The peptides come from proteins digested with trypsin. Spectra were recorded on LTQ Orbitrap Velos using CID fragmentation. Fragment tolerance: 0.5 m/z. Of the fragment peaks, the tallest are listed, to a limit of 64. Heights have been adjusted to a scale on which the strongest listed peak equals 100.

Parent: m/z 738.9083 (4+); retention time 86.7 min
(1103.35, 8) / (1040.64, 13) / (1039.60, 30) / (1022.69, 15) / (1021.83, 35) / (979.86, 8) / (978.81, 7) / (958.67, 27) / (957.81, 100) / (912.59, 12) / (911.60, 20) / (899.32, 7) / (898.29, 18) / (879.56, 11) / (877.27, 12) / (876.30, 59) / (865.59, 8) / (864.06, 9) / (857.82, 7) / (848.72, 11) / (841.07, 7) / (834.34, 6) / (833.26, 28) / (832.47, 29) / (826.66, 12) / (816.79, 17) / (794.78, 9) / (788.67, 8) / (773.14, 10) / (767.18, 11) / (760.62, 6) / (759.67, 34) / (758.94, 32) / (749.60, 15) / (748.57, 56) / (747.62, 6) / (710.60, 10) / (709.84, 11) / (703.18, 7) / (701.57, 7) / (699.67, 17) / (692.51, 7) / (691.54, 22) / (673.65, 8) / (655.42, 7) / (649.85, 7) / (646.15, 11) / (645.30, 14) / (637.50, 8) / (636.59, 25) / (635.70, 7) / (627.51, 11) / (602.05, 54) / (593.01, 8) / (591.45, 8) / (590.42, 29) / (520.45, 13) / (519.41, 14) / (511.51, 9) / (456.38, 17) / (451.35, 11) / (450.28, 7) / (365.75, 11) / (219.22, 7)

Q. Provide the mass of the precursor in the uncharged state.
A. With 1.00728 as the proton mass, (m/z − 1.00728) × 4 = 2951.604 Da.

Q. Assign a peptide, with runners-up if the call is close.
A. [+304.2054]-TLATGYQYSFPELGAALK[+304.2054]DVVT
Assignment confidence: 99%

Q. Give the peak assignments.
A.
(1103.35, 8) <y(17) 2+> / (1040.64, 13) <b(7) iso1> / (1039.60, 30) <b(7)> / (1022.69, 15) <?> / (1021.83, 35) <y(16) 2+> / (979.86, 8) <?> / (978.81, 7) <y(6)> / (958.67, 27) <?> / (957.81, 100) <y(15) 2+> / (912.59, 12) <b(6) iso1> / (911.60, 20) <b(6)> / (899.32, 7) <?> / (898.29, 18) <?> / (879.56, 11) <b(13)-H2O 2+> / (877.27, 12) <?> / (876.30, 59) <y(14) 2+> / (865.59, 8) <y(5)> / (864.06, 9) <?> / (857.82, 7) <?> / (848.72, 11) <?> / (841.07, 7) <?> / (834.34, 6) <?> / (833.26, 28) <?> / (832.47, 29) <?> / (826.66, 12) <?> / (816.79, 17) <?> / (794.78, 9) <?> / (788.67, 8) <?> / (773.14, 10) <?> / (767.18, 11) <?> / (760.62, 6) <?> / (759.67, 34) <?> / (758.94, 32) <y(12) 2+> / (749.60, 15) <b(5) iso1> / (748.57, 56) <b(5)> / (747.62, 6) <?> / (710.60, 10) <?> / (709.84, 11) <?> / (703.18, 7) <?> / (701.57, 7) <y(11)-H2O 2+> / (699.67, 17) <?> / (692.51, 7) <b(4) iso1> / (691.54, 22) <b(4)> / (673.65, 8) <?> / (655.42, 7) <?> / (649.85, 7) <?> / (646.15, 11) <?> / (645.30, 14) <?> / (637.50, 8) <?> / (636.59, 25) <?> / (635.70, 7) <?> / (627.51, 11) <?> / (602.05, 54) <b(8) 2+> / (593.01, 8) <?> / (591.45, 8) <b(3) iso1> / (590.42, 29) <b(3)> / (520.45, 13) <?> / (519.41, 14) <b(2)> / (511.51, 9) <?> / (456.38, 17) <?> / (451.35, 11) <?> / (450.28, 7) <?> / (365.75, 11) <?> / (219.22, 7) <y(2)>

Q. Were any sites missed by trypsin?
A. Yes, 1; the enzyme did not cut after K18.

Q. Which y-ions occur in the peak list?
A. y2, y5, y6, y12, y14, y15, y16 and y17.